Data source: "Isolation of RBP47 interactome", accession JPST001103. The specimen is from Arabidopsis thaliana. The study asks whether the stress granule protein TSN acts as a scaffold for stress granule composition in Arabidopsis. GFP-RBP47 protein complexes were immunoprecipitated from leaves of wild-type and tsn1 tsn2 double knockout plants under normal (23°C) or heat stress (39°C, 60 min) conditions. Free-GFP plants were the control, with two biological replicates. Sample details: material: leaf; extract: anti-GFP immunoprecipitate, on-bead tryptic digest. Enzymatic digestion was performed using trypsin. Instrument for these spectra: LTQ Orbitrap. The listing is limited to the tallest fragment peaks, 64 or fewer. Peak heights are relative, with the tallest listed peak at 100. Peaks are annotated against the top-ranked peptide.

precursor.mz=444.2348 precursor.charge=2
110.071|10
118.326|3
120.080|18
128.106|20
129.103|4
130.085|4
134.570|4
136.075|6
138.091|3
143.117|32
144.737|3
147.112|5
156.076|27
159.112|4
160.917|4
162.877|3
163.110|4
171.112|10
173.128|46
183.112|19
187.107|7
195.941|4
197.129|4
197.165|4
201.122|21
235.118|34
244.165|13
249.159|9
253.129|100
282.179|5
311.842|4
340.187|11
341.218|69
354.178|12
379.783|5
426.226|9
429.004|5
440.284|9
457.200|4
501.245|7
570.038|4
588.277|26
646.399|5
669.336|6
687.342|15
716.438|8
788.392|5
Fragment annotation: 156.08 (y1 +H), 253.13 (y2 +P), 354.18 (y3 +T), 501.25 (y4 +F), 588.28 (y5 +S), 687.34 (y6 +V), 788.39 (y7 +T), 201.12 (b2 +VT), 235.12 (y2-H2O), 669.34 (y6-H2O), 183.11 (b2-H2O), 282.18 (b3-H2O), 173.13 (a2), 159.11 (VS-CO internal), 187.11 (VS internal), 110.07 (imm H), 120.08 (imm F)
Peptide call: VTVSFTPH
Assignment confidence: 0.99
Chemical formula: C41H62N10O12
Calculated monoisotopic mass: 886.4549 Da
Mass error: +0.2 ppm
Matched intensity: 57%
Backbone bonds with an ion: 7 of 7
Cleavage: one end was not made by the enzyme